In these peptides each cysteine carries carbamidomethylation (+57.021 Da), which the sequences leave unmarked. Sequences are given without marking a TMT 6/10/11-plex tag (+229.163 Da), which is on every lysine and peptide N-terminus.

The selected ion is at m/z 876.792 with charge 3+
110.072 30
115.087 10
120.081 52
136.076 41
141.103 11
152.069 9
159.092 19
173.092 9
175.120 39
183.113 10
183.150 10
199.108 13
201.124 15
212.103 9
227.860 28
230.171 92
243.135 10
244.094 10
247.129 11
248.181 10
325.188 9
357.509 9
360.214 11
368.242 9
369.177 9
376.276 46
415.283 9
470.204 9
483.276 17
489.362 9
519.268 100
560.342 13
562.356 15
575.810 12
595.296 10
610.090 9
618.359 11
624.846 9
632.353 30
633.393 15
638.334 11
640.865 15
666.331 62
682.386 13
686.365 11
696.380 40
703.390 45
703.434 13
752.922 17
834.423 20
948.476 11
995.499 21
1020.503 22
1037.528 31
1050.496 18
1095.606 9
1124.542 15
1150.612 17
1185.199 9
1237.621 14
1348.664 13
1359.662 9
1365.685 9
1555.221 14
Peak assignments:
y1 +R	175.120
y6	703.390
y8 +YE	995.499
y9 +E	1124.542
y10 +L	1237.621
y11 +Q	1365.685
b6	1037.528
b6++	519.268
b7 +I	1150.612
b7++	575.810
b8++ +L	632.353
b9++ +Q	696.380
b10++ +L	752.922
y6-NH3	686.365
y11-NH3	1348.664
b6-NH3	1020.503
PN internal	212.103
LE internal	243.135
immonium F	120.081
immonium Y	136.076
intact tag	230.171
Candidates, best first: {"FRYPEDILQLEYEPNFAVR": "probable, 90%"}
Modifications: only the fixed ones
Formula: C120[13C]4H183N28[15N]O34
Intensity explained: 51%
Cleavages seen: 8 of 18
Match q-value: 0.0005

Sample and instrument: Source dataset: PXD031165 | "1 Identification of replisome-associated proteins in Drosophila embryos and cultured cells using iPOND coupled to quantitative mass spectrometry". Species of origin: Drosophila melanogaster. Sample conditions: extract: iPOND streptavidin pull-down of EdU-labelled nascent chromatin; multiplexed conditions: EdU pulse and thymidine chase replicates. Protease for the digest: trypsin. Fragmentation: HCD.